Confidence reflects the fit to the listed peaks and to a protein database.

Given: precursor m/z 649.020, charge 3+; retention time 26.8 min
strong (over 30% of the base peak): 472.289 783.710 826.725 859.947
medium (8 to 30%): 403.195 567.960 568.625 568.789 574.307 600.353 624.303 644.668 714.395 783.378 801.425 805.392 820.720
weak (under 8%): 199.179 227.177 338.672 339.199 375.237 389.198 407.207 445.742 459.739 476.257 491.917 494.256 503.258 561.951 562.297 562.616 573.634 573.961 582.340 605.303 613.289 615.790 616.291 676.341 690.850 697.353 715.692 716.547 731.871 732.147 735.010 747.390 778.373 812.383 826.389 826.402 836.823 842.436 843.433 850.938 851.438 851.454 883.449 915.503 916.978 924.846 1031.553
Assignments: [(375.24, "y(3)"), (472.29, "y(4)"), (600.35, "y(5)"), (714.40, "y(6)"), (801.43, "y(7)"), (690.85, "y(12) 2+"), (747.39, "y(13) 2+"), (859.95, "y(15) 2+"), (573.63, "y(15) 3+"), (227.18, "b(2)"), (1031.55, "b(9)"), (582.34, "y(5)-H2O"), (697.35, "y(6)-NH3"), (850.94, "y(15)-H2O 2+"), (851.44, "y(15)-NH3 2+"), (199.18, "a(2)"), (605.30, "PQIHE internal"), (676.34, "PQIHEA internal")]
Hits:
#1 LLPQIHEAEISNQPLSR, 99%
Elemental formula: C85H141N25O27 | Bonds covered: 9 of 16 | Protein match: CUB and zona pellucida-like domain-containing protein 1 (Cuzd1, P70412) | Position in protein: 552-568

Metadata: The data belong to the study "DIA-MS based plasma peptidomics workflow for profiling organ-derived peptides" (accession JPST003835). Biological source: Mus musculus. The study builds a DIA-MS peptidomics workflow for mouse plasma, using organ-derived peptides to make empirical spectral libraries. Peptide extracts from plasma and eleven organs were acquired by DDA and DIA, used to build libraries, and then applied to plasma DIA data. Conditions of this sample: material: pancreas; extract: endogenous peptide extract. Protease treatment was omitted before the peptides were measured. Mass spectrometer: timsTOF HT.